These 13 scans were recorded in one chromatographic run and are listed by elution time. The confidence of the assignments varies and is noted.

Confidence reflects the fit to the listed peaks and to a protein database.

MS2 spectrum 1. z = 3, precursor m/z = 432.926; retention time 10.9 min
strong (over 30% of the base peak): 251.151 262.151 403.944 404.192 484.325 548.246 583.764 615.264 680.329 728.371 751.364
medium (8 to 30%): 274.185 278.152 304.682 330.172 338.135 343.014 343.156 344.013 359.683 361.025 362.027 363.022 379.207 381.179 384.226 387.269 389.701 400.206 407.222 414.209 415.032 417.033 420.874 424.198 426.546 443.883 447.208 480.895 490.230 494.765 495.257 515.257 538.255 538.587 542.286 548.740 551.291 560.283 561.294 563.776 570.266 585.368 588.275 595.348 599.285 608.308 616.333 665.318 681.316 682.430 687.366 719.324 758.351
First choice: KKEAASPTPLVR
Confidence: 0.90
Calculated mass: 1295.7561 Da | Organism: Myxococcus xanthus
Peaks accounted for: 484.325 = y4, 274.185 = y2, 585.368 = y5, 407.222 = b8++, 387.269 = y3, 682.430 = y6

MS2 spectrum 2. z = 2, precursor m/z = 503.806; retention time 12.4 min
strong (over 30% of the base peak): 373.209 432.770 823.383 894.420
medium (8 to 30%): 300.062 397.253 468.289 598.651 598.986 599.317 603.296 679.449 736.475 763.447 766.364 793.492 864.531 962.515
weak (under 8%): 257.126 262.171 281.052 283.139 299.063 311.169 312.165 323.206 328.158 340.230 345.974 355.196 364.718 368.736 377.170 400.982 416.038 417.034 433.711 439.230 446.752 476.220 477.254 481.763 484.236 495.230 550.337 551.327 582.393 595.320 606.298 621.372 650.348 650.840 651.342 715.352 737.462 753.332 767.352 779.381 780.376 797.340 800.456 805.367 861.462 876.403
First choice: AAAGGPPKLPK
Confidence: 0.99
Calculated mass: 1005.5971 Da | Organism: Myxococcus xanthus
Peaks accounted for: 432.770 = y9++, 793.492 = y8, 864.531 = y9, 397.253 = y8++, 679.449 = y6, 763.447 = b9, 468.289 = y10++, 736.475 = y7, 340.230 = y6++, 257.126 = int. AAGG, 368.736 = y7++, 582.393 = y5, 323.206 = int. PPK, 283.139 = int. AGGP, 328.158 = b5
Probably mixed in: IAGYTEPEK (2+), giving 373.209 = y3, 603.296 = y5, 766.364 = y6, 823.383 = y7, 894.420 = y8

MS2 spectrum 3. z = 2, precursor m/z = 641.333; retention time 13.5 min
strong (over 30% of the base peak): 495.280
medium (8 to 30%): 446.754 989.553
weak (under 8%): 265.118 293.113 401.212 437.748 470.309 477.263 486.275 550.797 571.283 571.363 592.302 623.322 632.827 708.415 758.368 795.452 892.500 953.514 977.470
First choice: YEPPSHTPVVR
Confidence: 0.99
Calculated mass: 1280.6513 Da | Organism: Myxococcus xanthus
Peaks accounted for: 495.280 = y9++, 989.553 = y9, 446.754 = y8++, 892.500 = y8, 265.118 = a2, 293.113 = b2, 486.275 = y9-H2O++, 550.797 = y10-H2O++, 795.452 = y7, 470.309 = y4, 437.748 = y8-H2O++, 708.415 = y6

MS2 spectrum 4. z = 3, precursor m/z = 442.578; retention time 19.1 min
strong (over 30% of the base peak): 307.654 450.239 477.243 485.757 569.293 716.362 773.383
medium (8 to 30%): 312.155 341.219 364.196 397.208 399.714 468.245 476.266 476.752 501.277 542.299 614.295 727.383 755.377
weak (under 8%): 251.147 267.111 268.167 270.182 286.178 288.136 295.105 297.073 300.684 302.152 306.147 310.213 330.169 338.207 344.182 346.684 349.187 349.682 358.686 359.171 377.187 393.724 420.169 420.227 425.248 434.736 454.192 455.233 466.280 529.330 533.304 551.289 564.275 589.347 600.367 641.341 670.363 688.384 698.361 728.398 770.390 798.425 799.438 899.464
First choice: ELIATALHGASSR
Confidence: 0.99
Calculated mass: 1324.7099 Da | Organism: Myxococcus xanthus
Peaks accounted for: 485.757 = y10++, 477.243 = y5, 307.654 = y6++, 450.239 = y9++, 614.295 = y6, 542.299 = y11++, 476.752 = y10-H2O++, 399.714 = y8++, 364.196 = y7++, 727.383 = y7, 425.248 = b8++, 798.425 = y8, 338.207 = b3-H2O, 899.464 = y9, 349.187 = y3, 286.178 = int. IAT, 533.304 = y11-H2O++, 268.167 = int. IAT-H2O, 420.227 = y4

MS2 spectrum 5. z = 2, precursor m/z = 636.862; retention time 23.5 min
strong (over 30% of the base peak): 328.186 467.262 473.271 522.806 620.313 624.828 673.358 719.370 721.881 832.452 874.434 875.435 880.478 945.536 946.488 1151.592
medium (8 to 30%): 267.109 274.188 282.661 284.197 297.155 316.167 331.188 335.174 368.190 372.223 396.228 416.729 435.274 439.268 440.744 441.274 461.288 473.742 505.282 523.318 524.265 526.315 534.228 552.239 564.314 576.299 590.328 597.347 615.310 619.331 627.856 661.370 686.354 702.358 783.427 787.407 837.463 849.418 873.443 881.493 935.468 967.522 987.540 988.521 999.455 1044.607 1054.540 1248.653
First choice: DLVLLEETKGR
Confidence: 0.99
Calculated mass: 1271.7085 Da | Organism: Myxococcus xanthus
Peaks accounted for: 945.536 = y8, 832.452 = y7, 328.186 = b3, 719.370 = y6, 522.806 = y9++, 473.271 = y8++, 441.274 = b4, 627.856 = precursor-H2O++, 590.328 = y5, 1044.607 = y9, 416.729 = y7++, 461.288 = y4
Probably mixed in: APAQVPPPPSSPWALHTR (3+), giving 368.190 = b4, 467.262 = b5, 564.314 = b6, 597.347 = y5, 661.370 = b7, 783.427 = y6, 880.478 = y7, 1054.540 = y9, 1151.592 = y10, 1248.653 = y11

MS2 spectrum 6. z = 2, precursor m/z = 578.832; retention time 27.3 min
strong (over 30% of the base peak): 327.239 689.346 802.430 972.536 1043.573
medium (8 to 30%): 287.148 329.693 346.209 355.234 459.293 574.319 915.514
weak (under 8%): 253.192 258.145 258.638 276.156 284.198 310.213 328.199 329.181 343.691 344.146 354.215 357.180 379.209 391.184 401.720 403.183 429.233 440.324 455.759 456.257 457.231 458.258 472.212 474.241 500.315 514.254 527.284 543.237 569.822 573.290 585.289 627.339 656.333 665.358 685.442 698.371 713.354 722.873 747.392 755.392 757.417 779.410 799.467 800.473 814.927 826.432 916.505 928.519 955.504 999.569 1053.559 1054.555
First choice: LAGLLDDIQAK
Confidence: 0.99
Calculated mass: 1155.6499 Da | Organism: Myxococcus xanthus
Peaks accounted for: 802.430 = y7, 972.536 = y9, 689.346 = y6, 327.239 = a4, 1043.573 = y10, 574.319 = y5, 355.234 = b4, 346.209 = y3, 459.293 = y4, 915.514 = y8, 344.146 = int. LDD, 328.199 = y3-H2O, 329.181 = y3-NH3, 284.198 = int. GLL, 401.720 = y7++, 569.822 = precursor-H2O++, 457.231 = int. LLDD, 955.504 = y9-NH3, 458.258 = y8++, 698.371 = b7, 357.180 = int. DIQ

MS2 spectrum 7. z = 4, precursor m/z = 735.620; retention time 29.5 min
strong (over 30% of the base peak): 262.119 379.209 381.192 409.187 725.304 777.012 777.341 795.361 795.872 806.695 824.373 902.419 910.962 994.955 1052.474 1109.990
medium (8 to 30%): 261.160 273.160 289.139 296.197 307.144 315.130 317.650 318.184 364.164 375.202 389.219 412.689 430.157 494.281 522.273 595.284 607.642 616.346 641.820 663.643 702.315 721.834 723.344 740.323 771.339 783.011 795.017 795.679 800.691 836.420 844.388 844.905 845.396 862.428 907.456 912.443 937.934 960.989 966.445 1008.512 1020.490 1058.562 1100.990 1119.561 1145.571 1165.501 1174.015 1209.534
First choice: HLADAC(+57.02)GVPVVPGITLEGDDAHVLEQAR
Confidence: 0.60
Also possible: another sequence or form, 0.40
Peaks accounted for: 910.962 = y17++, 824.373 = b8, 725.304 = b7, 607.642 = y17+++, 1058.562 = y20++, 1020.490 = b10, 1119.561 = b11, 862.428 = y16++, 616.346 = y5, 412.689 = b8++
Probably mixed in: GFGFIAQDDGGADVFC(+57.02)HHTAIQTDGFR (4+), giving 262.119 = b3, 379.209 = y3, 409.187 = b4, 522.273 = b5, 595.284 = y5, 723.344 = y6, 836.420 = y7, 1008.512 = y9, 1145.571 = y10

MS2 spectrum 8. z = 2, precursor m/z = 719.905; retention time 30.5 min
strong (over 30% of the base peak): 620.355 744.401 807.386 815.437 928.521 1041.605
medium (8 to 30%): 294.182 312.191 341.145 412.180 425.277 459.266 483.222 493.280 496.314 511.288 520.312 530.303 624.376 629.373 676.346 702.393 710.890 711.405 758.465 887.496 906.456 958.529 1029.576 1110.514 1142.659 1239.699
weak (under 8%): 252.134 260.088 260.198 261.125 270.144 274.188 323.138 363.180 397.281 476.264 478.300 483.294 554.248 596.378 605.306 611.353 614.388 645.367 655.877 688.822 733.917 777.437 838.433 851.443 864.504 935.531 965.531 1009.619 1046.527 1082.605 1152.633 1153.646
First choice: GAAPTLLADVAGQVR
Confidence: 0.99
Calculated mass: 1437.7940 Da | Organism: Myxococcus xanthus
Peaks accounted for: 815.437 = y8, 928.521 = y9, 620.355 = y12++, 744.401 = y7, 1041.605 = y10, 530.303 = y5, 629.373 = y6, 1239.699 = y12, 459.266 = y4, 1142.659 = y11, 294.182 = int. PTL-H2O, 312.191 = int. PTL, 511.288 = b6, 493.280 = b6-H2O, 425.277 = int. PTLL, 710.890 = precursor-H2O++, 624.376 = b7, 496.314 = int. PTLLA, 655.877 = y13++, 611.353 = y12-H2O++, 270.144 = int. APT, 274.188 = y2, 483.294 = a6, 596.378 = a7, 252.134 = int. APT-H2O
Probably mixed in: GSDAGM(+15.99)VMAELMGR (2+), giving 260.088 = b3, 363.180 = y3, 476.264 = y4, 605.306 = y5, 676.346 = y6, 807.386 = y7, 906.456 = y8, 1110.514 = y10

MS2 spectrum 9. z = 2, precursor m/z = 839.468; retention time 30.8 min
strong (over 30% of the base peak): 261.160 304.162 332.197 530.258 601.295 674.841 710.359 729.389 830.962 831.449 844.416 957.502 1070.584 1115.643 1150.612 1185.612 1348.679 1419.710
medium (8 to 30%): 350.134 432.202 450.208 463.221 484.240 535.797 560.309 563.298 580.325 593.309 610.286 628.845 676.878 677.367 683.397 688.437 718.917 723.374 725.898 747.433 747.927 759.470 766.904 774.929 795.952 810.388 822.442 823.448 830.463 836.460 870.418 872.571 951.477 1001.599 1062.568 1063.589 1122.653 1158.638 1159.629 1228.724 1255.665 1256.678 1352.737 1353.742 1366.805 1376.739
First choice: SPGAHLNELASLVTIR
Confidence: 0.99
Calculated mass: 1676.9210 Da | Organism: Myxococcus xanthus
Peaks accounted for: 530.258 = b11-H2O++, 1115.643 = y10, 830.962 = precursor-NH3++, 683.397 = y12++, 1228.724 = y11, 830.463 = precursor-H2O++, 747.433 = y14++, 563.298 = b6, 759.470 = y7, 450.208 = b5, 1001.599 = y9, 795.952 = y15++, 432.202 = b5-H2O, 688.437 = y6, 718.917 = y13++, 872.571 = y8

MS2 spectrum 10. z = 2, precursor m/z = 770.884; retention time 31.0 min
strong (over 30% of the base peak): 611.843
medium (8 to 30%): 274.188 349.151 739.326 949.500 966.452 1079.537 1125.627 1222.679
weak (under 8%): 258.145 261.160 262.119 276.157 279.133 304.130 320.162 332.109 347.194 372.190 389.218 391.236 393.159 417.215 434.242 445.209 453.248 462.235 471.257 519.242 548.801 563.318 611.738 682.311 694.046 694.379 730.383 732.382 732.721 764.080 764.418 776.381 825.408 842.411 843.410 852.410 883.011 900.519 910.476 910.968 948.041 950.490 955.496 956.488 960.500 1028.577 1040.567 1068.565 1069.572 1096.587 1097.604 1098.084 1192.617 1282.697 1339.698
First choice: SNFLINLGYGDAEK
Confidence: 0.99
Calculated mass: 1539.7569 Da | Organism: Myxococcus xanthus
Peaks accounted for: 349.151 = b3, 966.452 = y9, 1079.537 = b10, 739.326 = y7, 462.235 = b4, 1192.617 = y11, 852.410 = y8, 519.242 = y5, 276.157 = y2, 445.209 = b4-NH3, 258.145 = y2-H2O, 1339.698 = y12, 682.311 = y6, 347.194 = y3, 434.242 = a4

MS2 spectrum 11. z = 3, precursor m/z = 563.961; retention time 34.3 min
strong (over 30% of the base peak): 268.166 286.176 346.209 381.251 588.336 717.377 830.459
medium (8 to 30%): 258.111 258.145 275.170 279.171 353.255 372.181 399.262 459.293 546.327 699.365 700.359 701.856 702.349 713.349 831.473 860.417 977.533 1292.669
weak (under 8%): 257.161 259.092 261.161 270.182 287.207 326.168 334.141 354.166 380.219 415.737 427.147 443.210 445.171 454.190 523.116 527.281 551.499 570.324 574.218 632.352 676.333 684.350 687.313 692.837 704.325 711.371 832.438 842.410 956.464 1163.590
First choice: GVIQEGEFLEELAQK
Confidence: 0.99
Calculated mass: 1688.8621 Da | Organism: Myxococcus xanthus
Peaks accounted for: 717.377 = y6, 588.336 = y5, 346.209 = y3, 830.459 = y7, 459.293 = y4, 699.365 = y6-H2O, 860.417 = b8, 258.145 = y2-NH3, 713.349 = b7, 275.170 = y2, 977.533 = y8, 701.856 = y12-H2O++, 700.359 = y6-NH3, 702.349 = y12-NH3++, 258.111 = int. QE, 257.161 = y2-H2O, 527.281 = b5, 270.182 = b3, 334.141 = int. GEF, 570.324 = y5-H2O, 1163.590 = y10, 415.737 = y7++, 842.410 = b8-H2O, 259.092 = int. EE, 956.464 = b9-NH3, 261.161 = int. FL

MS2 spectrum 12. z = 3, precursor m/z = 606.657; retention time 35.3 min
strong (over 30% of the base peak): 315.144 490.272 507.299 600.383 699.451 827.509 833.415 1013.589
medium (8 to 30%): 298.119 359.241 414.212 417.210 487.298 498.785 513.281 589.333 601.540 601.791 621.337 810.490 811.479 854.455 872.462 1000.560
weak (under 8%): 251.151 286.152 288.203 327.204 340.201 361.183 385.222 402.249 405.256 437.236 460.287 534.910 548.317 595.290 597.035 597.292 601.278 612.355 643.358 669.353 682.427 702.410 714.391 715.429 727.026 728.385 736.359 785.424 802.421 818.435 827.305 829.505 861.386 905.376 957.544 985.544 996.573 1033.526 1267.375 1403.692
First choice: ERFPIAASLPDFLADR
Confidence: 0.90
Calculated mass: 1816.9472 Da | Organism: Myxococcus xanthus
Peaks accounted for: 833.415 = y7, 417.210 = y7++, 872.462 = b8, 854.455 = b8-H2O, 621.337 = y5, 286.152 = b2, 643.358 = b5, 736.359 = y6, 985.544 = b9, 957.544 = a9, 714.391 = b6, 361.183 = y3, 785.424 = b7, 1033.526 = y9
Probably mixed in: VVWQVLQALR (2+), giving 288.203 = y2, 359.241 = y3, 385.222 = b3, 487.298 = y4, 513.281 = b4, 600.383 = y5, 699.451 = y6, 827.509 = y7, 1013.589 = y8

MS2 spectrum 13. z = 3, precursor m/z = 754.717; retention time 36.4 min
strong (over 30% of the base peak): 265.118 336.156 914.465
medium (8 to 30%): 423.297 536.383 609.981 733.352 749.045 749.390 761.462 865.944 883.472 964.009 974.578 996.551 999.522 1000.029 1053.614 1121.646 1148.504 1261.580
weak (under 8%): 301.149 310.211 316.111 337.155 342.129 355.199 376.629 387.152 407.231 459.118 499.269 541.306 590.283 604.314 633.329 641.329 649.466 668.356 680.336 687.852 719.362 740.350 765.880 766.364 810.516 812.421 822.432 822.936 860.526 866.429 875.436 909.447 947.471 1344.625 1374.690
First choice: TYAVPSIGVLLHDTDEFTQR
Confidence: 0.99
Calculated mass: 2261.1328 Da | Organism: Myxococcus xanthus
Peaks accounted for: 914.465 = y16++, 336.156 = b3, 265.118 = b2, 1000.029 = y18++ iso1, 1148.504 = y9, 1261.580 = y10, 964.009 = y17++, 999.522 = y18++, 749.045 = precursor-NH3+++, 865.944 = y15++, 1374.690 = y11, 822.936 = y14++ iso1, 765.880 = y13++, 355.199 = int. AVPS, 680.336 = y5, 822.432 = y14++

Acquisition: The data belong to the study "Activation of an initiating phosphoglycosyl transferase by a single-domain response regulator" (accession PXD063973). The sample was obtained from Myxococcus xanthus DK 1622. Experimental condition: strain: DK1622 background; material: cells. Protease: trypsin. The instrument was Orbitrap Exploris 480, and the fragmentation method was HCD.